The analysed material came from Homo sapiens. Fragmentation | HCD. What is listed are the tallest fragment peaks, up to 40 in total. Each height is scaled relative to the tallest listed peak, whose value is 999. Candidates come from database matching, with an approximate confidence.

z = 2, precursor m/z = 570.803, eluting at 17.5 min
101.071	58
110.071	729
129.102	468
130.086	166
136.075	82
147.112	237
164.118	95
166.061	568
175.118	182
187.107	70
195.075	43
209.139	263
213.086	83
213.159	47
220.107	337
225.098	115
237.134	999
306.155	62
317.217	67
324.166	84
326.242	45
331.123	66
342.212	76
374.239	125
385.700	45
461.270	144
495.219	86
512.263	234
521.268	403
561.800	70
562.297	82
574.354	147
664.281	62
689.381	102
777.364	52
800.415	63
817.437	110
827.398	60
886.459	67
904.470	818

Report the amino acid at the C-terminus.
K = lysine.

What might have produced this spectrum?
VHSQDLSGGLK (confidence 99%)

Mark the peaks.
101.071 is immonium Q, 110.071 is immonium H, 129.102 is y1-H2O, 130.086 is y1-NH3, 147.112 is y1, 209.139 is a2, 225.098 is int(HS), 237.134 is b2, 306.155 is b3-H2O, 317.217 is y3, 324.166 is b3, 331.123 is int(SQD), 374.239 is y4, 461.270 is y5, 512.263 is y10-H2O++, 521.268 is y10++, 561.800 is precursor-H2O++, 562.297 is precursor-H2O++ M+1, 574.354 is y6, 689.381 is y7, 800.415 is y8-NH3, 817.437 is y8, 886.459 is y9-H2O, 904.470 is y9